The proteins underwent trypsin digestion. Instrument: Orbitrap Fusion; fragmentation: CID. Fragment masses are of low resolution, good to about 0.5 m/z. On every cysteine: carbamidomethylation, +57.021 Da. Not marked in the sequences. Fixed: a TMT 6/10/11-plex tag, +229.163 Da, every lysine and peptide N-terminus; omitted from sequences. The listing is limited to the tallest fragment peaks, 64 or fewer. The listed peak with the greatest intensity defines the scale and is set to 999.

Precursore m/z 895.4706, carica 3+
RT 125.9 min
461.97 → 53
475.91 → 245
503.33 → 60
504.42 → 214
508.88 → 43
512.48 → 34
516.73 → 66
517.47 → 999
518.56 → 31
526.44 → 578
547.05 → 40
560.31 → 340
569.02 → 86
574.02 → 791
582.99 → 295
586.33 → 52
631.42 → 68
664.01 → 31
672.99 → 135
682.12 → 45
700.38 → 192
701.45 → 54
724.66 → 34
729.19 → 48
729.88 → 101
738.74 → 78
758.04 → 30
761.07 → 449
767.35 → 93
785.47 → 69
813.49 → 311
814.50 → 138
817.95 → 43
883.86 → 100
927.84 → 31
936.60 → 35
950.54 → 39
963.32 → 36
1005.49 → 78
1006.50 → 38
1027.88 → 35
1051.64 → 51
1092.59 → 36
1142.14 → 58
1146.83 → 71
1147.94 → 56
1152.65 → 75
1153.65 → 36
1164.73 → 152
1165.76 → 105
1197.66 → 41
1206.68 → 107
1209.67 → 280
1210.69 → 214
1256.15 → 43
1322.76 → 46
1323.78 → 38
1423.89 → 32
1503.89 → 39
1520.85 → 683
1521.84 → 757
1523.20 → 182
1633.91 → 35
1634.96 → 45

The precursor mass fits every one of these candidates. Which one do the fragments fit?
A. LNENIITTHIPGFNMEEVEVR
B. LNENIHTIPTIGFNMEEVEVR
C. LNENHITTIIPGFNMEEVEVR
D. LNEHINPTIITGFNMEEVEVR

B. For the b and y ions, the match counts are 13 for A, 25 for B, 16 for C and 13 for D.

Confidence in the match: 0.99
What each peak is: 1005.49 = y(8) | 503.33 = y(8)++ | 1152.65 = y(9) +F | 1209.67 = y(10) +G | 1322.76 = y(11) +I | 1423.89 = y(12) +T | 1520.85 = y(13) +P | 761.07 = y(13)++ | 1633.91 = y(14) +I | 936.60 = y(16)++ +HT | 586.33 = b(3) +LNE | 700.38 = b(4) +N | 813.49 = b(5) +I | 950.54 = b(6) +H | 475.91 = b(6)++ | 1051.64 = b(7) +T | 526.44 = b(7)++ | 1164.73 = b(8) +I | 582.99 = b(8)++ | 682.12 = b(10)++ +PT | 738.74 = b(11)++ +I | 767.35 = b(12)++ +G | 963.32 = b(15)++ +FNM | 1027.88 = b(16)++ +E | 1146.83 = b(8)-H2O | 672.99 = b(10)-H2O++ | 758.04 = b(12)-H2O++ | 729.88 = b(11)-H2O++ or b(11)-NH3++ | 701.45 = b(4) isotope | 814.50 = b(5) isotope | 1006.50 = y(8) isotope | 1147.94 = b(8)-H2O isotope | 1153.65 = y(9) isotope | 1165.76 = b(8) isotope | 1210.69 = y(10) isotope | 1323.78 = y(11) isotope | 1521.84 = y(13) isotope